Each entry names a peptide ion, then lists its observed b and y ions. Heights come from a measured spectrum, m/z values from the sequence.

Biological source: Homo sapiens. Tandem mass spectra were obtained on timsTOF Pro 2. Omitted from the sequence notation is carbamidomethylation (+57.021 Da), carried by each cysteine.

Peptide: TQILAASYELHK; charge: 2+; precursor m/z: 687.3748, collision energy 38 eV
230.11;33 (b2)
284.17;26 (y2)
343.20;57 (b3)
397.26;39 (y3)
456.28;47 (b4)
526.30;14 (y4)
527.32;16 (b5)
598.36;16 (b6)
685.39;9 (b7)
689.36;16 (y5)
776.39;43 (y6)
847.43;100 (y7)
848.45;13 (b8)
918.47;70 (y8)
977.49;9 (b9)
1031.55;91 (y9)
1144.64;31 (y10)

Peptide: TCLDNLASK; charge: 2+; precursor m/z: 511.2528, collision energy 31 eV
418.27;40 (y4)
490.20;57 (b4)
532.31;33 (y5)
647.34;62 (y6)
760.42;100 (y7)
920.45;58 (y8)

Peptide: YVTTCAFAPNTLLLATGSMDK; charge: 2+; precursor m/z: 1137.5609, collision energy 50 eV
393.18;100 (y3)
625.27;98 (b5)
638.28;62 (y6)
696.30;76 (b6)
709.32;61 (y7)
914.41;96 (b8)
1360.71;46 (y13)

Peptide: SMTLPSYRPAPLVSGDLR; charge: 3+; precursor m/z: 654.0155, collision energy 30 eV
288.20;15 (y2)
320.13;17 (b3)
433.21;8 (b4)
547.28;19 (y5)
590.84;9 (y11++)
646.35;9 (y6)
715.89;18 (y13++)
764.42;100 (y14++)
820.96;18 (y15++)
871.48;50 (y16++)

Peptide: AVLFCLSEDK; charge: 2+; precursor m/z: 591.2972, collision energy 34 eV
262.14;24 (y2)
284.20;26 (b3)
391.18;16 (y3)
431.27;6 (b4)
478.21;32 (y4)
591.30;68 (b5)
591.30;23 (y5)
704.38;18 (b6)
751.33;66 (y6)
898.40;100 (y7)
1011.48;79 (y8)

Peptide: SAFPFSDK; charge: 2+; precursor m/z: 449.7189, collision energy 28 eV
262.14;76 (y2)
496.24;73 (y4)
593.29;100 (y5)
740.36;48 (y6)
811.40;26 (y7)